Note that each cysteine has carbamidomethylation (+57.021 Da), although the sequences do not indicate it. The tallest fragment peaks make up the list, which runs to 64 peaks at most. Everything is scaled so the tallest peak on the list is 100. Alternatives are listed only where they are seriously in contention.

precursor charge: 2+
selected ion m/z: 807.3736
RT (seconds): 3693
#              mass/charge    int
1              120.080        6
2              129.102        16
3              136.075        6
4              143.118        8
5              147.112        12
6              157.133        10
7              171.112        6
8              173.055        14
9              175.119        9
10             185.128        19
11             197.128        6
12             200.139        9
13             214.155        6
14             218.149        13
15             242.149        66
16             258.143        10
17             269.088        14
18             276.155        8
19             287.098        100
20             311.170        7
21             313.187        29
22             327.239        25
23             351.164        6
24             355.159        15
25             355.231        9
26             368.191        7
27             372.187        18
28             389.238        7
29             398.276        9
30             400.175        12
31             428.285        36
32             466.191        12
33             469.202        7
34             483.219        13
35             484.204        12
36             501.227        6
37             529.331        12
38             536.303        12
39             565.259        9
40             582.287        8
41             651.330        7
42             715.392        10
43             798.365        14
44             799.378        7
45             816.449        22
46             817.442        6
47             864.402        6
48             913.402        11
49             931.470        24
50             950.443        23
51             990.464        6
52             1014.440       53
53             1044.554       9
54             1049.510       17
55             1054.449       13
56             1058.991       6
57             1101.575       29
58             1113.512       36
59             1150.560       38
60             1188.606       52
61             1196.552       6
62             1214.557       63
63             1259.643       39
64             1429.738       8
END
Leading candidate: DGNITVTDM[+15.9949]DFIEK - firm
PTMs: oxidation on M9 | Chemical formula: C68H108N16O27S | Theoretical neutral mass: 1612.7291 Da | Mass error: +2.2 ppm | Cleavages seen: 12 of 13 | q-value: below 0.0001 | Organism: Nasonia vitripennis | Measured neutral mass: 1612.733 Da | Order not fixed by the main ion series: D1-G2
Peaks accounted for: y1 +K at 147.112, y2 +E at 276.155, y3 +I at 389.238, y4 +F at 536.303, y5 +D at 651.330, y6 +M[+15.9949] at 798.365, y7 +D at 913.402, y8 +T at 1014.440, y9 +V at 1113.512, y10 +T at 1214.557, b2 +DG at 173.055, b3 +N at 287.098, b4 +I at 400.175, b5 +T at 501.227, y1-H2O at 129.102, y2-H2O at 258.143, y8-CH4SO at 950.443, y9-CH4SO at 1049.510, y10-CH4SO at 1150.560, y10-H2O at 1196.552, b3-H2O at 269.088, b5-H2O at 483.219, b5-NH3 at 484.204, b6-H2O at 582.287, a4 at 372.187, F immonium at 120.080

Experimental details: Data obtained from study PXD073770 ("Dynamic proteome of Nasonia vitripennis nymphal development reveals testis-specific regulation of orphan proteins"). The sample analysed here came from Nasonia vitripennis. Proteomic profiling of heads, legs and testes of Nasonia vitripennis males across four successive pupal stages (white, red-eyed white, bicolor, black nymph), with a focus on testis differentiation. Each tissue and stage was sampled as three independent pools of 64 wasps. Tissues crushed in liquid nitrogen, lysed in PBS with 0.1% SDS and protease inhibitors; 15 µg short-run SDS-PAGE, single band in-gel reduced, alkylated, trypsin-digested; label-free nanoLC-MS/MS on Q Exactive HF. Proteins were subjected to digestion with trypsin. Instrument used: Q Exactive HF.